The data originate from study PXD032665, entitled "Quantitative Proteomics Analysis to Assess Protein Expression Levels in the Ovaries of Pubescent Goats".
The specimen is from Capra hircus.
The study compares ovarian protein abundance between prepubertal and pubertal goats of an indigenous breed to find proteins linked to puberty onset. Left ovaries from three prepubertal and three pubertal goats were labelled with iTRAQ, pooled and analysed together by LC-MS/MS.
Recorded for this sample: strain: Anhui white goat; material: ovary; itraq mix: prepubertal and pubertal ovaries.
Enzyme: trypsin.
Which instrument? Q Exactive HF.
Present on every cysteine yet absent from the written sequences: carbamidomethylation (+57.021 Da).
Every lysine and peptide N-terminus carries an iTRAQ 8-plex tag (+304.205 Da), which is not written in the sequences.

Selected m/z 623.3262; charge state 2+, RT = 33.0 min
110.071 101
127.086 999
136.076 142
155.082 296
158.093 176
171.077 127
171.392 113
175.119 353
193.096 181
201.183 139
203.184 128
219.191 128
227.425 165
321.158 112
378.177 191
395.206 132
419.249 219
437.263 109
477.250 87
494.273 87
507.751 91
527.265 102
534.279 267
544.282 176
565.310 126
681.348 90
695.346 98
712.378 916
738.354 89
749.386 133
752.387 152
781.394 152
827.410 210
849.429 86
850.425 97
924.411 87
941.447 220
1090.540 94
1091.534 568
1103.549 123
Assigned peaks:
175.119  y1
395.206  y3
494.273  y4
565.310  y5
712.378  y6
827.410  y7
419.249  b1
534.279  b2
681.348  b3
752.387  b4
158.093  y1-NH3
321.158  y2-NH3
378.177  y3-NH3
477.250  y4-NH3
695.346  y6-NH3
136.076  immonium Y
Best hit: NN(+0.98)FAVGYR
Confidence: 0.99
Elemental formula: C49[13C]7H84N15[15N]O16
Explained intensity: 43%
Order not shown by the fragments: G6-Y7